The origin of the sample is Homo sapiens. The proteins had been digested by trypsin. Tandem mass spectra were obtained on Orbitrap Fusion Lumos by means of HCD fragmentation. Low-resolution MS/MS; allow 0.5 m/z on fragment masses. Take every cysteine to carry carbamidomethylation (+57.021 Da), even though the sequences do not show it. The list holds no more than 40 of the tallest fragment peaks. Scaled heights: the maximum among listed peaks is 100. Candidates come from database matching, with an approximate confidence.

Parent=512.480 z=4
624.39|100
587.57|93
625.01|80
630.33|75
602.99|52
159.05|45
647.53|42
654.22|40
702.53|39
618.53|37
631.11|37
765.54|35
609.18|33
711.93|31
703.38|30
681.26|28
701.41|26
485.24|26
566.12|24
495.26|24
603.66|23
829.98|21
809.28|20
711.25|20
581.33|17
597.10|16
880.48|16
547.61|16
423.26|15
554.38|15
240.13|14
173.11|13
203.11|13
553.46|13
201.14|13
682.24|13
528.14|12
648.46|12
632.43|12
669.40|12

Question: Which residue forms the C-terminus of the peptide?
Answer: Residue: lysine (K).

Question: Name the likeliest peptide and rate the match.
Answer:
* SAETEKEM(ox)ANMKEEFEK [90%]
* SAETEKEMANM(ox)KEEFEK [5%]
The site of the modification is ambiguous.

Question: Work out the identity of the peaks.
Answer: 423.26 (y3); 681.26 (y5); 809.28 (y6); 528.14 (y8^2); 701.41 (y11^2); 765.54 (y12^2); 829.98 (y13^2); 880.48 (y14^2); 587.57 (y14^3); 630.33 (y15^3); 654.22 (y16^3); 159.05 (b2); 554.38 (b10^2 or y9-H2O^2); 682.24 (y5+i)